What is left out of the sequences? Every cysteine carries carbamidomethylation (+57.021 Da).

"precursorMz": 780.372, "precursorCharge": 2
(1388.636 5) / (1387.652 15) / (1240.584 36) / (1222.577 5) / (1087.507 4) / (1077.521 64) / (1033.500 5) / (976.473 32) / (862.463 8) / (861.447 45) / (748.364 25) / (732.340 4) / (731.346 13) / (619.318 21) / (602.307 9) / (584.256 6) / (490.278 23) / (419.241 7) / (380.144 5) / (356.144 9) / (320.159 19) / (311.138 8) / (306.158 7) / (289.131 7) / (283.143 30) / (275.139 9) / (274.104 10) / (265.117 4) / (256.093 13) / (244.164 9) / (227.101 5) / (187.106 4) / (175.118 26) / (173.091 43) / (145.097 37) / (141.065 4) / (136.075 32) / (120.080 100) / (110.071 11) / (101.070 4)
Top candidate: TAFYTDLEEALMR [secure]
Mods: none; Share of listed intensity explained: 82%; Residues whose order the peaks leave open: T1-A2
Fragment matches: 120.080 immonium F; 136.075 immonium Y; 145.097 a(2); 173.091 b(2); 175.118 y(1); 265.117 int(YT); 283.143 int(FY-CO); 289.131 y(2)-NH3; 306.158 y(2); 311.138 int(FY); 320.159 b(3); 380.144 int(YTD); 419.241 y(3); 490.278 y(4); 619.318 y(5); 748.364 y(6); 861.447 y(7); 976.473 y(8); 1077.521 y(9); 1222.577 y(10)-H2O; 1240.584 y(10); 1387.652 y(11)

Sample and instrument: Conditions of this sample: run type: standard. Peptide fragmentation: HCD. Sample: chemically synthesised peptides.